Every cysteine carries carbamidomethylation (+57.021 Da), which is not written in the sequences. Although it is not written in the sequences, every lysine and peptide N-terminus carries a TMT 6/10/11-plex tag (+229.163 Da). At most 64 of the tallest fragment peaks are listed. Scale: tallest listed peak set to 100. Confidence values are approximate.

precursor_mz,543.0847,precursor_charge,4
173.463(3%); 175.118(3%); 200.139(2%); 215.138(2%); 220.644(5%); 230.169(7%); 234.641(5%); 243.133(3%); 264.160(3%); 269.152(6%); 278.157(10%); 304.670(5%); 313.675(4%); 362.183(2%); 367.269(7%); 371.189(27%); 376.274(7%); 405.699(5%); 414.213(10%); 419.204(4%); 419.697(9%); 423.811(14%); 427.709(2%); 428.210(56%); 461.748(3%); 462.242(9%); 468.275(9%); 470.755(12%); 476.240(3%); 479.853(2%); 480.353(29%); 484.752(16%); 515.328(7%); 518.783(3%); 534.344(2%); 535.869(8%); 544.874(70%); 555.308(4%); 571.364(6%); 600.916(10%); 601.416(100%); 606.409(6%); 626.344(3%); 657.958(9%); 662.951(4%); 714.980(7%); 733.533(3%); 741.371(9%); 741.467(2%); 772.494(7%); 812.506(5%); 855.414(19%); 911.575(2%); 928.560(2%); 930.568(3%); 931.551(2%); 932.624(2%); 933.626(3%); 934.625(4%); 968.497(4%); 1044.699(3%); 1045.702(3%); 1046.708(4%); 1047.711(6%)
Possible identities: {"THSADNILELIKK": 0.99}
Monoisotopic mass: 2168.3137 Da | Error: -1.9 ppm | Backbone bonds with an ion: 11 of 12 | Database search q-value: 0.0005 | Protein's organism: Chaetomium thermophilum | Neutral mass: 2168.310 Da | Residues whose order the peaks leave open: T1-H2
Fragment assignments: 376.274: y1, 733.533: y2, 367.269: y2++, 423.811: y3++, 480.353: y4++, 544.874: y5++, 601.416: y6++, 657.958: y7++, 714.980: y8++, 772.494: y9++, 515.328: y9+++, 468.275: b2, 234.641: b2++, 555.308: b3, 278.157: b3++, 626.344: b4, 313.675: b4++, 741.371: b5, 371.189: b5++, 855.414: b6, 428.210: b6++, 968.497: b7, 484.752: b7++, 535.869: y5-H2O++, 269.152: b3-H2O++, 304.670: b4-H2O++, 362.183: b5-H2O++, 419.204: b6-H2O++, 419.697: b6-NH3++, 476.240: b7-NH3++, 215.138: int(LE-CO), 243.133: int(LE), 230.169: intact tag

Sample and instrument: The sample analysed here came from Thermochaetoides thermophila. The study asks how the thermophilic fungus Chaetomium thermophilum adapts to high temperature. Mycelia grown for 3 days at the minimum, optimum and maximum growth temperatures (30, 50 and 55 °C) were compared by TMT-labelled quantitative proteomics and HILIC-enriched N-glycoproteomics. Sample conditions: strain: CGMCC 3.17990; material: mycelium; medium: CCM medium; time: 3 days growth; temperature: 30, 50 and 55 °C mixed in one TMT set; fraction: 16. The enzyme used for digestion was trypsin. Acquired on Q Exactive Plus with HCD.